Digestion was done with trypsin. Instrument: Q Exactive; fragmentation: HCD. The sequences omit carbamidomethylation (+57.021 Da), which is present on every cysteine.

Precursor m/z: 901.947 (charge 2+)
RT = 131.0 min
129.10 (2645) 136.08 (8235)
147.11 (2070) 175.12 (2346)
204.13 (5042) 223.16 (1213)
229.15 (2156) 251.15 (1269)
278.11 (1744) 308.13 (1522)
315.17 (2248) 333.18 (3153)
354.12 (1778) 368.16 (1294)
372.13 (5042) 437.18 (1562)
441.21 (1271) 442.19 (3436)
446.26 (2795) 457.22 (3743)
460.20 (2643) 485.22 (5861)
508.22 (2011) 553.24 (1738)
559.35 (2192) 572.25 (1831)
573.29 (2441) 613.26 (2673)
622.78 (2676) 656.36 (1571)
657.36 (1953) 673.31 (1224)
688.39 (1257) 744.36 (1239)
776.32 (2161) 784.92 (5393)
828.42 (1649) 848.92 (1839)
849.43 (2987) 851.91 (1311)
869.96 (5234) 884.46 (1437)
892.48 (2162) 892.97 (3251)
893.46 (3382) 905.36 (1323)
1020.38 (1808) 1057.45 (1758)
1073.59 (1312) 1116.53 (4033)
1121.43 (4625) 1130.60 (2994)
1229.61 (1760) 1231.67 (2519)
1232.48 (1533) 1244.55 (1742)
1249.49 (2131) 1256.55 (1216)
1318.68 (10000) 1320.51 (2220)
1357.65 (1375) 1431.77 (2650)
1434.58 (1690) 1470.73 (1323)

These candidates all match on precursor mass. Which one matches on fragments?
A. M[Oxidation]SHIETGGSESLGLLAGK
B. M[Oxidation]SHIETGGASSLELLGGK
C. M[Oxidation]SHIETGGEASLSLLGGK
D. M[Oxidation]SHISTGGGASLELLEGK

Selected: D, M[Oxidation]SHISTGGGASLELLEGK.

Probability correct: 90%
Ion assignments:
- 147.11: y1 +K
- 204.13: y2 +G
- 333.18: y3 +E
- 446.26: y4 +L
- 559.35: y5 +L
- 688.39: y6 +E
- 1073.59: y11
- 1130.60: y12 +G
- 1231.67: y13 +T
- 1318.68: y14 +S
- 1431.77: y15 +I
- 784.92: y16++ +H
- 828.42: y17++ +S
- 372.13: b3 +M[Oxidation]SH
- 485.22: b4 +I
- 572.25: b5 +S
- 673.31: b6 +T
- 1244.55: b13
- 622.78: b13++
- 1357.65: b14 +L
- 1470.73: b15 +L
- 129.10: y1-H2O
- 315.17: y3-H2O
- 308.13: b3-CH4SO
- 354.12: b3-H2O
- 457.22: a4
- 869.96: precursor-CH4SO++
- 223.16: int. HI-CO
- 251.15: int. HI